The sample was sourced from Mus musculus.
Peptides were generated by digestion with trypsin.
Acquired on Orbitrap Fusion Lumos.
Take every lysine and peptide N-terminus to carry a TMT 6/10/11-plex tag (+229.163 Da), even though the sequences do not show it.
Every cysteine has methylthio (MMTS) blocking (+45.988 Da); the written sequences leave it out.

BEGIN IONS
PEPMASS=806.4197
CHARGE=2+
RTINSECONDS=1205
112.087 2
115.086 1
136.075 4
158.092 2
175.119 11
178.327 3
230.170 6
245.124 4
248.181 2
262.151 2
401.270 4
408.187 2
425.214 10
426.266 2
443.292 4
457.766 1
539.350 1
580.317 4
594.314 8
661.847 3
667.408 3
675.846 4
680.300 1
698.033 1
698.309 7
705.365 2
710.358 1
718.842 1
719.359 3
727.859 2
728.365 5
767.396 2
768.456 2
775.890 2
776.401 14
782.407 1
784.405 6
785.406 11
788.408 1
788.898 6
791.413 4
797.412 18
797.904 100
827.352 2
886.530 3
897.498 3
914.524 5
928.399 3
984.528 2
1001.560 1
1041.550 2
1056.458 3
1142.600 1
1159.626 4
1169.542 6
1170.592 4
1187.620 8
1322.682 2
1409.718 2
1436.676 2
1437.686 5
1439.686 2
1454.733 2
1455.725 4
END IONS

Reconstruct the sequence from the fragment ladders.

The precursor sits at m/z 806.4197 with charge 2+, so the neutral mass is 1610.825 Da.

Reading from the C-terminal end, the y series starts at water plus a proton (19.018):
y1 175.119: +156.101 = R
y2 262.151: +87.032 = S
y3 425.214: +163.063 = Y
y 698.309: +273.095 = a gap that fits S + W (order open)
y 827.352: +129.043 = E
y 928.399: +101.047 = T
y 1056.458: +128.059 = Q
y 1169.542: +113.084 = L/I
How far from the last y ion to MH+? 442.29 = a gap that fits G + R, or N + V, after taking off the terminal +229.16 (order open)

Start at 1.007 (a proton) and follow the b series from the N-terminus:
b2 443.292: +442.285 = a gap that fits G + R, or N + V, after taking off the terminal +229.16 (order open)
b 914.524: +471.232 = residues left unassigned
b 1001.560: +87.036 = S
b 1187.620: +186.060 = a gap that fits W, or A + D, or E + G (order open)
What remains between the final b ion and the whole peptide (MH+, less water)? 406.20 = residues left unassigned

These steps get as far as {442.285}LQTES{186.060}YSR, leaving the gaps open. Read L as L or I.

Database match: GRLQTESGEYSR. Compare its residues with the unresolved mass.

The gap of 442.285 is [TMT6plex]-GR, calculated 442.286.
The gap of 186.060 is GE, calculated 186.064.
The peptide's calculated mass is 1610.822 Da.

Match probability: 0.99
Peak annotations: 175.119 is y1, 262.151 is y2, 425.214 is y3, 698.309 is y6, 827.352 is y7, 928.399 is y8, 1056.458 is y9, 1169.542 is y10, 443.292 is b2, 914.524 is b6, 457.766 is b6++, 1001.560 is b7, 1187.620 is b9, 594.314 is b9++, 675.846 is b10++, 719.359 is b11++, 158.092 is y1-NH3, 245.124 is y2-NH3, 408.187 is y3-NH3, 680.300 is y6-H2O, 426.266 is b2-NH3, 539.350 is b3-NH3, 667.408 is b4-NH3, 768.456 is b5-NH3, 897.498 is b6-NH3, 984.528 is b7-NH3, 1041.550 is b8-NH3, 1170.592 is b9-NH3, 710.358 is b11-H2O++, 886.530 is a6, 1159.626 is a9, 797.412 is parent-H2O++, 797.904 is parent-NH3++, 112.087 is immonium R-NH3, 136.075 is immonium Y, 230.170 is cleaved tag